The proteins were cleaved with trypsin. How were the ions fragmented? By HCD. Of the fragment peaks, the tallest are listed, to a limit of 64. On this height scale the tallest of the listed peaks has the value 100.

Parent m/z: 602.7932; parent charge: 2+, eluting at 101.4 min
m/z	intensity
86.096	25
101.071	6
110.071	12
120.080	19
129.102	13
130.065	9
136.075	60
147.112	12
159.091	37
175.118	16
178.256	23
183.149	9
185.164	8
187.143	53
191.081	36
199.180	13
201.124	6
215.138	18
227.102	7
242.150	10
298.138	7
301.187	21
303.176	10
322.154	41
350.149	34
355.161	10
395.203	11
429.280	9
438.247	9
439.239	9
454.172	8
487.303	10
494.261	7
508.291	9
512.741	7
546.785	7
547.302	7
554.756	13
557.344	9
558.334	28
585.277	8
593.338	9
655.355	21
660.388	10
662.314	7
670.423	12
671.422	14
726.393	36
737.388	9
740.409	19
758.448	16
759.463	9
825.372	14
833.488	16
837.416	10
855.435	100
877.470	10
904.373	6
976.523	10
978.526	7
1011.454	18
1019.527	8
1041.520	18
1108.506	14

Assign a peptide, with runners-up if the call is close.
1) YWEAFLGYR - almost certain

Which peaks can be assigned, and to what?
m/z 86.096: imm(L/I)
m/z 120.080: imm(F)
m/z 136.075: imm(Y)
m/z 159.091: imm(W)
m/z 175.118: y1
m/z 322.154: a2
m/z 350.149: b2
m/z 395.203: y3
m/z 508.291: y4
m/z 655.355: y5
m/z 726.393: y6
m/z 837.416: y7-H2O
m/z 855.435: y7
m/z 1041.520: y8

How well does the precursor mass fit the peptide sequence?
Theoretical m/z 602.7929; mass error +0.5 ppm.

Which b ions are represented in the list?
b2.

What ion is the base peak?
m/z 855.435 corresponds to y7, i.e. the last 7 residues (EAFLGYR), charge 1+.

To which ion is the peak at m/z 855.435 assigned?
The m/z 855.435 peak is y7, meaning the last 7 residues (EAFLGYR), charge 1+.